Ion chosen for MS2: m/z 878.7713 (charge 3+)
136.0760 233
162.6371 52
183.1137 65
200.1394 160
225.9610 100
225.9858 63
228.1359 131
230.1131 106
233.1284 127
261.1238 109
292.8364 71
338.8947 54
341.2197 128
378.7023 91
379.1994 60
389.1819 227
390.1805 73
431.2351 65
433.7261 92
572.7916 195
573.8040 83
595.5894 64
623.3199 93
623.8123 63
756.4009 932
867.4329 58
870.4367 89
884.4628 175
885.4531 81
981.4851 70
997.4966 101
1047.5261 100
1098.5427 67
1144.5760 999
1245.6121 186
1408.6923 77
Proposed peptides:
#1 NLLENAGWVTQYTPYQPEVAQGR: confident, 99%
Calculated mass: 2633.2874 Da
Intensity explained: 83%
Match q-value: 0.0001
Ion assignments:
  431.2351 y4
  756.4009 y7
  378.7023 y7²⁺
  884.4628 y8
  1047.5261 y9
  1144.5760 y10
  572.7916 y10²⁺
  1245.6121 y11
  623.3199 y11²⁺
  1408.6923 y12
  228.1359 b2
  341.2197 b3
  997.4966 b9
  1098.5427 b10
  867.4329 y8-NH3
  433.7261 y8-H2O²⁺
  981.4851 y17-H2O²⁺
  200.1394 a2
  230.1131 int. TQ
  233.1284 int. PY-CO
  261.1238 int. PY
  389.1819 int. PYQ
  136.0760 immonium Y

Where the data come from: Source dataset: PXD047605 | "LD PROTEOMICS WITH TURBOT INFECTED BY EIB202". The material is from Scophthalmus maximus. Recorded for this sample: material: liver lipid droplets; time: 48 hours post-injection; treatment: PBS injection (control). Digestion of the proteins employed trypsin. Peptides were fragmented with HCD and the spectra were recorded on Q Exactive HF.